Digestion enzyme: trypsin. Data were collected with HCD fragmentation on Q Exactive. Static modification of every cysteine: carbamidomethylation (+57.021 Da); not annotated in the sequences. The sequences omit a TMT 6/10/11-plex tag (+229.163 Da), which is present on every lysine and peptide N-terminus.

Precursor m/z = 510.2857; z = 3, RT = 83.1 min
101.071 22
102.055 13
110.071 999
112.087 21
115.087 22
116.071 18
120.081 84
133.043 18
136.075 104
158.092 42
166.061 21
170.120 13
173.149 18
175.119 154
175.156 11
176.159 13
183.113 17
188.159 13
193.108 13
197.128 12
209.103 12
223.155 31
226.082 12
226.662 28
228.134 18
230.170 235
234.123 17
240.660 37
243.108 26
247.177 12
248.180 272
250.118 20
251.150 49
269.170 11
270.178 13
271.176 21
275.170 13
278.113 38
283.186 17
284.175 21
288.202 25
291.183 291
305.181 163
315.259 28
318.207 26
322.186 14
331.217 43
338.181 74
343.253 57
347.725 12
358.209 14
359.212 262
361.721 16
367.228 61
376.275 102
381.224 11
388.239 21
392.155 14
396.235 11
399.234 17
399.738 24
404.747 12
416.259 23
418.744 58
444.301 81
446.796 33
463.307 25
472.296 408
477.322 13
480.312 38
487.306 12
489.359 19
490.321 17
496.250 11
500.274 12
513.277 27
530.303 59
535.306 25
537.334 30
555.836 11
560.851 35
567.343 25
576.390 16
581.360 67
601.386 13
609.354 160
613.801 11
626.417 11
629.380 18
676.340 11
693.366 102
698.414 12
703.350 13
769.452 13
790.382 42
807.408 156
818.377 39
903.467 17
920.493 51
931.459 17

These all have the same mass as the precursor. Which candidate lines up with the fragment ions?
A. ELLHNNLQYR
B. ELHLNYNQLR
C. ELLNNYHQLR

Selected: B, ELHLNYNQLR. How many b and y ions does each candidate match? 8 for A, 14 for B and 5 for C.

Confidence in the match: almost certain
Ions assigned: 101.07 (immonium Q), 102.06 (immonium E), 110.07 (immonium H), 112.09 (immonium R-NH3), 136.08 (immonium Y), 158.09 (y_1-NH3), 175.12 (y_1), 223.16 (int(LH-CO)), 228.13 (int(LN)), 230.17 (whole tag), 243.11 (int(NQ)), 250.12 (int(NY-CO)), 251.15 (int(LH)), 271.18 (y_2-NH3), 278.11 (int(NY)), 288.20 (y_2), 305.18 (b_3++), 331.22 (a_1), 359.21 (b_1), 361.72 (b_4++), 392.16 (int(NYN)), 399.23 (y_3-NH3), 416.26 (y_3), 418.74 (b_5++), 444.30 (a_2), 472.30 (b_2), 500.27 (b_6++), 513.28 (y_4-NH3), 530.30 (y_4), 581.36 (a_3), 609.35 (b_3), 676.34 (y_5-NH3), 693.37 (y_5), 790.38 (y_6-NH3), 807.41 (y_6), 903.47 (y_7-NH3), 920.49 (y_7)